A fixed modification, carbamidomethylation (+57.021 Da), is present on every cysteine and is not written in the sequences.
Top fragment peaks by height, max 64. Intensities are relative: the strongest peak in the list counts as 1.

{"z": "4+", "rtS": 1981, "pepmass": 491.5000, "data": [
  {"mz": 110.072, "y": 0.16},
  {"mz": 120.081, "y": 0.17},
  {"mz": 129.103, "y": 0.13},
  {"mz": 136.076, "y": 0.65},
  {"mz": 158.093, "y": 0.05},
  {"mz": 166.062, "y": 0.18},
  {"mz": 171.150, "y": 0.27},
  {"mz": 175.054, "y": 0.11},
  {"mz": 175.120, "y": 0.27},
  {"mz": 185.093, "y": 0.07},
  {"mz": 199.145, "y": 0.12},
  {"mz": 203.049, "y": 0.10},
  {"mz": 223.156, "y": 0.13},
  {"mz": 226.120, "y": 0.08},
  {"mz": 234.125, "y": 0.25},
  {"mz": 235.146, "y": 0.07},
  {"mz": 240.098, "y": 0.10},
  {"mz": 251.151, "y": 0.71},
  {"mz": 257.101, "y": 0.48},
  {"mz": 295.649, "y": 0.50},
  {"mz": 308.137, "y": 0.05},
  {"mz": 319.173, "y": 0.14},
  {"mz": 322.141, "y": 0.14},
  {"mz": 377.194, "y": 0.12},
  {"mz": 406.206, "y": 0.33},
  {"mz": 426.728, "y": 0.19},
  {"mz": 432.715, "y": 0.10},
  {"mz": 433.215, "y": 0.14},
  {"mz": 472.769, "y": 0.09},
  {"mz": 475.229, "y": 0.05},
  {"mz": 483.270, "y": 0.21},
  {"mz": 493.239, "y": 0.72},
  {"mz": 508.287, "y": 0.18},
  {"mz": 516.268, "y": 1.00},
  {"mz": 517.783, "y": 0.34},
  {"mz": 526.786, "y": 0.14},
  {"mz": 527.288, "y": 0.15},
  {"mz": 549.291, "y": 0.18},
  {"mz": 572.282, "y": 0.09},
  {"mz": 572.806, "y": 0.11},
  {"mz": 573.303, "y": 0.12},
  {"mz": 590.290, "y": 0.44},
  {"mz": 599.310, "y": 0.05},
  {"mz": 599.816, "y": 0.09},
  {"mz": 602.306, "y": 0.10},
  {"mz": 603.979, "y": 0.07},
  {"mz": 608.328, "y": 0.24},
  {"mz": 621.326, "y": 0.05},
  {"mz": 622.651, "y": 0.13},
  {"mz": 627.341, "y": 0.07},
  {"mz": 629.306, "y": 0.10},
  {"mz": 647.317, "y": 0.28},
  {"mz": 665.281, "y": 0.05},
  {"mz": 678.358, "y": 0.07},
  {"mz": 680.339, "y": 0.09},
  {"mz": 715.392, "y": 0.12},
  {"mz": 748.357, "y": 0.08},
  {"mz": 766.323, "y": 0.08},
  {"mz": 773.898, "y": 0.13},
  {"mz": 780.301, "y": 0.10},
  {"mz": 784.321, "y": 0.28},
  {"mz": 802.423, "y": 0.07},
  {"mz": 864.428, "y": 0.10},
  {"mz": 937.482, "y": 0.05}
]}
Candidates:
1. LHPAHAPQISYTGPSSSGR: 99%
Molecular formula: C85H131N27O27
Explained intensity: 54%
Cleavages seen: 12 of 18
From protein: Cytoplasmic protein NCK2 (NCK2, O43639)
Location: 261-279
Taxon: Homo sapiens
Observed mass: 1961.971 Da
Stretches of unproven order: L1-H2, P3-A6, P7-Q8, S17-G18
Fragment matches: [(493.239, "y5"), (251.151, "b2"), (136.076, "immonium Y"), (295.649, "y6^2"), (590.290, "y6"), (517.783, "b10-H2O^2"), (406.206, "y4"), (647.317, "y7"), (175.120, "y1"), (483.270, "b9^2"), (426.728, "b8^2"), (110.072, "immonium H"), (527.288, "b10^2+i"), (319.173, "y3"), (526.786, "b10^2"), (322.141, "internal YTG"), (223.156, "a2"), (377.194, "internal PAHA"), (602.306, "internal PAHAPQ"), (629.306, "y7-H2O"), (572.282, "y6-H2O"), (748.357, "y8"), (226.120, "internal PQ"), (627.341, "b6"), (185.093, "internal PS"), (678.358, "b13-H2O^2"), (599.310, "b11-H2O^2"), (475.229, "y5-H2O"), (158.093, "y1-NH3")]

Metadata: Sample from Homo sapiens. Precursor fragmentation: HCD.